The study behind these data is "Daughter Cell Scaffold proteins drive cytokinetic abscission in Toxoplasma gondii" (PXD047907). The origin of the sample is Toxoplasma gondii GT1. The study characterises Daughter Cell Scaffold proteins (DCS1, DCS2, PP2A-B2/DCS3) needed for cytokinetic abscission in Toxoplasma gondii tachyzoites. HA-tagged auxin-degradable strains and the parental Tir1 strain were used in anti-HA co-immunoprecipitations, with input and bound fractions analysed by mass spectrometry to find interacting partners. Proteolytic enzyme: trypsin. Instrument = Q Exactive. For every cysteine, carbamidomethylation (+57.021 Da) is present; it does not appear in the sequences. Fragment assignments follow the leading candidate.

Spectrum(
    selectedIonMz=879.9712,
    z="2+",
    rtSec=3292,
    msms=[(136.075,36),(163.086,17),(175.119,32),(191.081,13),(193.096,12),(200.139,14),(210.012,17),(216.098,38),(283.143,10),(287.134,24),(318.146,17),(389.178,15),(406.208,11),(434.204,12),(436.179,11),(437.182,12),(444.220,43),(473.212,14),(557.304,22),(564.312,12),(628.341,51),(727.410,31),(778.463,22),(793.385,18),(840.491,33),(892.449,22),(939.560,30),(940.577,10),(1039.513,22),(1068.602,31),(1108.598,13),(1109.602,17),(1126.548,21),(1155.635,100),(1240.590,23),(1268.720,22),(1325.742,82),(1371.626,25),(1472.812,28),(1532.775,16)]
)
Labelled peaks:
* 175.119 = y1 +R
* 444.220 = y4 +GPD
* 557.304 = y5 +L
* 628.341 = y6 +A
* 727.410 = y7 +V
* 840.491 = y8 +L
* 939.560 = y9 +V
* 1068.602 = y10 +E
* 1155.635 = y11 +S
* 1268.720 = y12 +L
* 1325.742 = y13 +G
* 1472.812 = y14 +F
* 216.098 = b3 +SGA
* 287.134 = b4 +A
* 434.204 = b5 +F
* 473.212 = b6-H2O
* 406.208 = a5
Match: SGAAFGLSEVLVALGPDR, probability 99%
Modified residues: none | Molecular formula: C78H127N21O25 | Error: -1.9 ppm | Share of listed intensity explained: 60% | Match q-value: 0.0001 | Source protein: Putative GCN1 (TGGT1_231480, S7WJ42) | Position in protein: 2275-2292 | Species: Toxoplasma gondii | Residues the ladder does not order: S1-A3, G15-D17